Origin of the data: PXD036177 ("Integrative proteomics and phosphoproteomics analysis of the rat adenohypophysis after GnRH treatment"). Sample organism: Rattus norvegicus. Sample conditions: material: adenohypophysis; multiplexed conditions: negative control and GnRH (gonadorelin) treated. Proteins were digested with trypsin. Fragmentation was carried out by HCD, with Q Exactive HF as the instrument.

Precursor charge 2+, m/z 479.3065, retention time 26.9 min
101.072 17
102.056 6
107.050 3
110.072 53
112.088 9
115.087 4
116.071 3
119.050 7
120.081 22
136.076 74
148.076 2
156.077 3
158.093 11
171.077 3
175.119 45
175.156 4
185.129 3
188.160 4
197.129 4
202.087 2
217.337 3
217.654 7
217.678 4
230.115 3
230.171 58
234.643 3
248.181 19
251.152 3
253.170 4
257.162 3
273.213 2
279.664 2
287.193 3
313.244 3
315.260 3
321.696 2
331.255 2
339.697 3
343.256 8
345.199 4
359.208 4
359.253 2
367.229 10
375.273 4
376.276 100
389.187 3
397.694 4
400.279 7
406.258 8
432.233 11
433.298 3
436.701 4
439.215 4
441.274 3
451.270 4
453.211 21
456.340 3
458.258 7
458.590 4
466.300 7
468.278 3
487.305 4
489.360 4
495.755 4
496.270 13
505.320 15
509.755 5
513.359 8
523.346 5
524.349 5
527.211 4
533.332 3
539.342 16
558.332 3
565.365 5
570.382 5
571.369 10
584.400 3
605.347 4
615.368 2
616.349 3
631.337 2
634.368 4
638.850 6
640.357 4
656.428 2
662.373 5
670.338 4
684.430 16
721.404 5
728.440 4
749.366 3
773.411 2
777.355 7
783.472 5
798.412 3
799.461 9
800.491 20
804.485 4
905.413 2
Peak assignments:
y1	175.119
y5	558.332
b1	287.193
b2	400.279
b3	513.359
b4	570.382
b5	684.430
y1-NH3	158.093
y2-NH3	257.162
a5	656.428
immonium R-NH3	112.088
intact tag	230.171
Matches:
1. (tmt)-GLIGNVR 90%
PTMs: a TMT 6/10/11-plex tag on the N-terminus
Theoretical neutral mass: 956.5970 Da
Precursor mass error: +1.5 ppm
Explained intensity: 20%
Backbone bonds with an ion: 6 of 6
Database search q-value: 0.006
Protein match: Nuclear receptor subfamily 2 group C member 1 (Nr2c1, Q8VIJ4)
Protein positions: 559-565